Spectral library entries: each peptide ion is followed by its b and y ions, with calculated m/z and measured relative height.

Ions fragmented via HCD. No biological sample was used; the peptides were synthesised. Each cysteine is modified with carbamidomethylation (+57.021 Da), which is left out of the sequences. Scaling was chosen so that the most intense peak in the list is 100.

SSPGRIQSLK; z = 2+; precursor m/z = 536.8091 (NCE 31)
147.113	23	y1
175.071	14	b2
260.197	6	y2
347.229	7	y3
407.214	1	b8^2+
449.777	100	y8^2+
485.247	2	b5
493.293	16	y9^2+
588.372	2	y5
598.331	1	b6
726.389	10	b7
801.494	4	y7
813.421	10	b8
898.547	44	y8
926.505	22	b9

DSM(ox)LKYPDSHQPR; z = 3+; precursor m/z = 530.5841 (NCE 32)
175.119	7	y1
203.066	9	b2
269.148	27	y4^2+
272.172	32	y2
312.664	100	y5^2+
350.102	25	b3
370.178	3	y6^2+
400.230	43	y3
418.704	38	y7^2+
463.186	5	b4
500.236	37	y8^2+
537.289	15	y4
564.283	19	y9^2+
591.281	5	b5
595.761	2	b10^2+
620.825	15	y10^2+
624.321	20	y5
659.790	2	b11^2+
694.343	6	y11^2+
739.348	10	y6
754.344	11	b6
836.401	33	y7
851.397	2	b7
966.424	7	b8
999.464	8	y8
1053.456	2	b9

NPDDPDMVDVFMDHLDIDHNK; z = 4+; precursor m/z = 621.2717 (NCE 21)
398.215	2	y3
442.157	4	b4
462.215	4	y11^3+
495.238	5	y12^3+
496.251	2	y8^2+
533.580	8	y13^3+
553.765	5	y9^2+
566.603	8	y14^3+
610.283	4	y15^3+
619.285	15	y10^2+
626.326	2	y5
654.237	19	b6
680.977	4	y17^3+
692.819	61	y11^2+
719.319	1	y18^3+
742.354	26	y12^2+
785.277	54	b7
790.012	2	y20^3+
799.867	100	y13^2+
849.401	15	y14^2+
884.345	5	b8
914.921	2	y15^2+
999.372	16	b9
1098.441	2	b10

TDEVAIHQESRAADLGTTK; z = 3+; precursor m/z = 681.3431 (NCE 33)
147.113	32	y1
217.082	71	b2
248.160	19	y2
346.124	72	b3
445.193	12	b4
510.278	20	y10^2+
516.230	15	b5
519.314	39	y5
638.828	17	y12^2+
669.326	13	b12^2+
707.358	97	y13^2+
763.900	47	y14^2+
799.418	100	y15^2+
848.952	36	y16^2+
894.432	14	b8
913.474	34	y17^2+
970.987	13	y18^2+
1148.591	13	y11

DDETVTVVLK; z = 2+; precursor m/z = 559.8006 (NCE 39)
147.113	54	y1
231.061	100	b2
260.197	68	y2
359.265	56	y3
360.104	24	b3
458.334	23	y4
461.151	8	b4
559.381	62	y5
658.450	36	y6
759.497	33	y7
888.540	7	y8

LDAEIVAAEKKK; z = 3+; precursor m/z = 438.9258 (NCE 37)
147.113	15	y1
229.118	48	b2
275.208	34	y2
300.155	15	b3
302.195	3	y5^2+
337.713	8	y6^2+
387.248	9	y7^2+
403.303	39	y3
429.198	34	b4
443.790	5	y8^2+
508.311	2	y9^2+
532.345	17	y4
542.282	3	b5
543.830	3	y10^2+
601.343	2	y11^2+
603.382	40	y5
674.420	100	y6
773.488	76	y7
886.572	24	y8
1015.615	5	y9

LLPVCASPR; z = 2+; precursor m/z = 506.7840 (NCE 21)
227.175	8	b2
393.700	100	y7^2+
450.242	1	y8^2+
590.271	4	y5
786.393	21	y7

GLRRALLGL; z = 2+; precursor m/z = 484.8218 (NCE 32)
132.102	50	y1
171.113	22	b2
189.123	100	y2
242.161	17	b4^2+
277.680	6	b5^2+
302.207	17	y3
334.222	17	b6^2+
390.764	17	b7^2+
399.769	11	y7^2+
419.275	17	b8^2+
642.430	11	y6

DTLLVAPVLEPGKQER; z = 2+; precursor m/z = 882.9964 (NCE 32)
175.119	4	y1
217.082	9	b2
330.166	51	b3
432.220	2	y3
443.250	55	b4
478.762	2	y8^2+
528.296	1	y9^2+
542.318	19	b5
576.822	26	y10^2+
612.341	19	y11^2+
613.356	6	b6
661.875	3	y12^2+
714.389	41	y6
718.417	3	y13^2+
774.959	1	y14^2+
843.432	10	y7
956.516	11	y8
1055.584	4	y9
1152.637	100	y10
1223.674	48	y11
1322.743	16	y12
1435.827	1	y13

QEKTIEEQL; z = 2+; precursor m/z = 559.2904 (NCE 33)
132.102	100	y1
258.108	64	b2
260.160	43	y2
386.203	13	b3
389.203	11	y3
429.714	43	b7^2+
487.251	15	b4
600.335	26	b5
729.378	64	b6
858.420	68	b7
860.472	23	y7
986.479	17	b8
989.515	9	y8

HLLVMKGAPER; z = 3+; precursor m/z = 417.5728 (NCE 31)
175.119	30	y1
201.111	7	y3^2+
251.150	36	b2
304.162	3	y2
329.188	8	y6^2+
364.234	21	b3
390.233	3	b7^2+
394.708	6	y7^2+
401.214	38	y3
425.752	4	b8^2+
444.242	4	y8^2+
463.303	36	b4
472.251	10	y4
500.784	8	y9^2+
529.273	100	y5
557.326	6	y10^2+
594.343	12	b5
657.368	23	y6
788.408	8	y7
887.477	3	y8

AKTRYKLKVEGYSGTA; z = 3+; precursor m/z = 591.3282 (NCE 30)
191.103	26	y2
200.139	4	b2
248.124	7	y3
431.269	4	b7^2+
495.316	8	b8^2+
544.851	7	b9^2+
609.372	9	b10^2+
637.883	7	b11^2+
719.414	41	b12^2+
748.446	7	b6
762.930	43	b13^2+
791.441	100	b14^2+
841.965	49	b15^2+
861.531	4	b7
911.447	4	y9

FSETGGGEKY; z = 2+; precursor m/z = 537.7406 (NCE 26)
182.081	97	y1
235.108	53	b2
310.176	15	y2
364.150	8	b3
420.690	4	y8^2+
439.219	2	y3
447.204	26	b9^2+
464.206	6	y9^2+
465.198	12	b4
496.240	7	y4
522.219	2	b5
553.262	16	y5
610.283	64	y6
711.331	100	y7
765.305	9	b8
840.373	82	y8
893.400	56	b9
927.405	85	y9

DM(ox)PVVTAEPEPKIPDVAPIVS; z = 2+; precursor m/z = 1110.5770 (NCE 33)
205.118	21	y2
263.070	91	b2
318.202	4	y3
360.122	13	b3
415.255	90	y4
459.191	100	b4
486.292	15	y5
558.259	36	b5
659.307	11	b6
730.344	9	b7
797.440	29	y8
859.387	20	b8
910.524	5	y9
951.979	3	b18^2+
1135.672	26	y11
1361.767	34	y13
1423.714	4	b13
1490.810	3	y14
1561.847	3	y15